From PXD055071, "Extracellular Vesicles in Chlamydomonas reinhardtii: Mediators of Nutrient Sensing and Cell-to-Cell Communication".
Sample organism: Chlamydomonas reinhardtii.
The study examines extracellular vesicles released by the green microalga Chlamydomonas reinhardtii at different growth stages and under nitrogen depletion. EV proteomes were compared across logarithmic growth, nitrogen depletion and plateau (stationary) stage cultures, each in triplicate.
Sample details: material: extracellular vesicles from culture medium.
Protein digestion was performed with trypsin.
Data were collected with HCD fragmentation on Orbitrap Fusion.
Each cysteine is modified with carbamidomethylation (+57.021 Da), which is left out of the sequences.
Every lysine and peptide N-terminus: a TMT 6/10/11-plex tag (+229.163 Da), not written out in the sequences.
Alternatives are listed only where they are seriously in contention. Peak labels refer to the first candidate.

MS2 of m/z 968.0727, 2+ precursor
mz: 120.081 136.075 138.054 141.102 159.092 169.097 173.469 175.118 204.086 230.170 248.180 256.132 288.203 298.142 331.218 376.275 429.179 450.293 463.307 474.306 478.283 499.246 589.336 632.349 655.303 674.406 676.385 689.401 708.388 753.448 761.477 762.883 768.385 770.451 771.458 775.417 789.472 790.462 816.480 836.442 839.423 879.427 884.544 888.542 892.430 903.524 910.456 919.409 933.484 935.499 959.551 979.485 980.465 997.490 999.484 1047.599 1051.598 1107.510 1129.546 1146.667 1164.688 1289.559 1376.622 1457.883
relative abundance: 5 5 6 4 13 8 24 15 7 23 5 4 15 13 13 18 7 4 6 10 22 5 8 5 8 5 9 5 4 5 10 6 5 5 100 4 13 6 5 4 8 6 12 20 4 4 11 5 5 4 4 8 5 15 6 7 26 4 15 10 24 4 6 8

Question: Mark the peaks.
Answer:
ion	m/z
y5	771.458
b7	1051.598
b8	1164.688
whole tag	230.170
b2	478.283
b6	888.542
y1	376.275
b5	789.472
b1	331.218
y6	884.544
a5	761.477
y8	1146.667
b4	676.385
y11	1457.883
y7	1047.599
y2	463.307
imm. Y	136.075
imm. F	120.081
y5-H2O	753.448
y4	674.406
a2	450.293
prec-NH3²⁺	959.551

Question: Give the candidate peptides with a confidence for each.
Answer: TFPTIVYLPPNSK
P(correct): 0.99

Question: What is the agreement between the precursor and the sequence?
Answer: A theoretical m/z of 968.0714 puts the error at +1.3 ppm.

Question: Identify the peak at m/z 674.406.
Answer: For m/z 674.406, the assignment is y4: the last 4 residues (PNSK), charge 1+.

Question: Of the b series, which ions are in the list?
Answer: b1, b2, b4, b5, b6, b7 and b8.